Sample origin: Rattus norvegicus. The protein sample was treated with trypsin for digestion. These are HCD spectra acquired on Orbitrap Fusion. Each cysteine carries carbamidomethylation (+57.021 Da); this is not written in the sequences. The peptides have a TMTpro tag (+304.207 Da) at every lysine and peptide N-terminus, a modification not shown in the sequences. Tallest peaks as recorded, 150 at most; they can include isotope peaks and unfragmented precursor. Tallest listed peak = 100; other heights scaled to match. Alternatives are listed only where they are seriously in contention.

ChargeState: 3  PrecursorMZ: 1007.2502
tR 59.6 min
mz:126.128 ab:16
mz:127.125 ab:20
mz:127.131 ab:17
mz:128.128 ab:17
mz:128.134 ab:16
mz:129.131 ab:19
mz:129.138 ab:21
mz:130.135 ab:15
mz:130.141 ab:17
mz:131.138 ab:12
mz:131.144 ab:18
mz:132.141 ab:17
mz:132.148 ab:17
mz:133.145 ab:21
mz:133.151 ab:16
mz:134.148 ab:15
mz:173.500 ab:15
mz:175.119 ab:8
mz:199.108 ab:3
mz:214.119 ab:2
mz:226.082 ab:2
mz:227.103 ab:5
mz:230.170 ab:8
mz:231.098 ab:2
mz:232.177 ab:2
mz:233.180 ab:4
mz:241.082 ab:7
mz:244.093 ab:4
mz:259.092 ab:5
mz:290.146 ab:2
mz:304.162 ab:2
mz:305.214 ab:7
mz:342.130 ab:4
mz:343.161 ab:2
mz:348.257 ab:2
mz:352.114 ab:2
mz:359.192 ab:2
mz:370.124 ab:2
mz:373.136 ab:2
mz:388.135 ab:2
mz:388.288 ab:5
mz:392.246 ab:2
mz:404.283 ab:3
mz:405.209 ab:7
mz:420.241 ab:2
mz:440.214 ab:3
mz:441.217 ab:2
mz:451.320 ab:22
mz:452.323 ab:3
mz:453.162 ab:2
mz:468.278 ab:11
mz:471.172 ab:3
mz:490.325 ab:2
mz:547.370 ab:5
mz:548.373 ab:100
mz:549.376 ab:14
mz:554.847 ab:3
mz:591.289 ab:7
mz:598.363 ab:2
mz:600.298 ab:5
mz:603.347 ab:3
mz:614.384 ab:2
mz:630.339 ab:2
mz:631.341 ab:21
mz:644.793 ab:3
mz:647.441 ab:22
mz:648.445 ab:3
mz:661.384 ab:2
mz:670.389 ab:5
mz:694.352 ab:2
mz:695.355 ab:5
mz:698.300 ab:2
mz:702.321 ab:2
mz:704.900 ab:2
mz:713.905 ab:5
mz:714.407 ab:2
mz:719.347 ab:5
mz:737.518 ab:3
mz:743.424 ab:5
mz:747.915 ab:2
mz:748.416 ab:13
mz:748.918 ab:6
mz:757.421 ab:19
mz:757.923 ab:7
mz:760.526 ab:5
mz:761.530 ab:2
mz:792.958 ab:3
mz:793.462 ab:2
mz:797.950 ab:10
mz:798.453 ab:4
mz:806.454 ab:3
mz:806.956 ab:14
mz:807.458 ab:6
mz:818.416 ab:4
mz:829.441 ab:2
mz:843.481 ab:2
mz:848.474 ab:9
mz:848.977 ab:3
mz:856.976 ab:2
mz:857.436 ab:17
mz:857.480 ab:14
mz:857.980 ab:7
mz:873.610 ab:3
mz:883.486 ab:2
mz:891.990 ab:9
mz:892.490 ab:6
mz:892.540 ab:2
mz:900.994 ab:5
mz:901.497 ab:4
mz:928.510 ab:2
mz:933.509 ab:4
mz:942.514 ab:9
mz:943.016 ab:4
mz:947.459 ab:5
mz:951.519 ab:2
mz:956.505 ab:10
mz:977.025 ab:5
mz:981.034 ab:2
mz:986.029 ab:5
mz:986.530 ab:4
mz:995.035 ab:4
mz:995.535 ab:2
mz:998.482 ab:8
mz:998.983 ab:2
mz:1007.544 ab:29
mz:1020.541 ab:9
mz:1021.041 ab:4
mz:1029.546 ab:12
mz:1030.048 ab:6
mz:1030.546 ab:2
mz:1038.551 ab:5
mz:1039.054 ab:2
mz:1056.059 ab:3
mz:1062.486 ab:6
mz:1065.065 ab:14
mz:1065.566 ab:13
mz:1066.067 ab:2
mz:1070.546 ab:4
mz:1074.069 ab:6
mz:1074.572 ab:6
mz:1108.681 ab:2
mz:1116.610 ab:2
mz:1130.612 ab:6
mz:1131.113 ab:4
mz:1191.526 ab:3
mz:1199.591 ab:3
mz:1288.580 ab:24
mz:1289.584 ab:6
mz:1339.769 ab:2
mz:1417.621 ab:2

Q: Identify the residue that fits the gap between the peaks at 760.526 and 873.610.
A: The gap comes to 113.084. The residue that fits is leucine or isoleucine (L/I), residue mass 113.084.

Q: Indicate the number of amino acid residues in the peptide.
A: Residues: 21.

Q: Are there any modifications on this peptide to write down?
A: No, none.

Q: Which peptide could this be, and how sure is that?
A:
  KLEESGSSSVTSTSSALIVPK: 0.99

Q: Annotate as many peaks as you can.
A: reporter ion 126.128 | reporter ion 127.125 | reporter ion 127.131 | reporter ion 128.128 | reporter ion 128.134 | reporter ion 129.131 | reporter ion 129.138 | reporter ion 130.135 | reporter ion 130.141 | reporter ion 131.138 | reporter ion 131.144 | reporter ion 132.141 | reporter ion 132.148 | reporter ion 133.145 | reporter ion 133.151 | reporter ion 134.148 | EE-CO internal 231.098 | EE-H2O internal 241.082 | EE internal 259.092 | cleaved tag 305.214 | SSAL internal 359.192 | y1 451.320 | y1 13C 452.323 | b3^2 490.325 | y2 548.373 | y2 13C 549.376 | b4^2 554.847 | b5^2 598.363 | y3 647.441 | y3 13C 648.445 | b7-H2O^2 661.384 | b7^2 670.389 | b8-H2O^2 704.900 | b8^2 713.905 | b8^2 13C 714.407 | b1 737.518 | b9-H2O^2 748.416 | b9-H2O^2 13C 748.918 | b9^2 757.421 | b9^2 13C 757.923 | y4 760.526 | y4 13C 761.530 | b10-H2O^2 797.950 | b10-H2O^2 13C 798.453 | b10^2 806.956 | b10^2 13C 807.458 | b11-H2O^2 848.474 | b11-H2O^2 13C 848.977 | b11^2 857.480 | b11^2 13C 857.980 | y5 873.610 | b12-H2O^2 891.990 | b12-H2O^2 13C 892.490 | b12^2 900.994 | b12^2 13C 901.497 | b13-H2O^2 942.514 | b13-H2O^2 13C 943.016 | b13^2 951.519 | b14-H2O^2 986.029 | b14-H2O^2 13C 986.530 | b14^2 995.035 | b14^2 13C 995.535 | b15-H2O^2 1029.546 | b15-H2O^2 13C 1030.048 | b15-H2O^2 13C2 1030.546 | b15^2 1038.551 | b15^2 13C 1039.054 | b16-H2O^2 1065.065 | b16-H2O^2 13C 1065.566 | b16-H2O^2 13C2 1066.067 | b16^2 1074.069 | b16^2 13C 1074.572 | b4 1108.681 | b17^2 1130.612 | b17^2 13C 1131.113 | b7 1339.769

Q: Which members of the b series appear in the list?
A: b1, b3, b4, b5, b7, b8, b9, b10, b11, b12, b13, b14, b15, b16 and b17.

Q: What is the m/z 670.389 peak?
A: Peak at m/z 670.389, assigned b7^2: the first 7 residues (KLEESGS), charge 2+.

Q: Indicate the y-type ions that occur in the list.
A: y1, y2, y3, y4 and y5.

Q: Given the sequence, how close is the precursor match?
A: Referenced to the computed m/z of 1007.2496, the error is +0.6 ppm.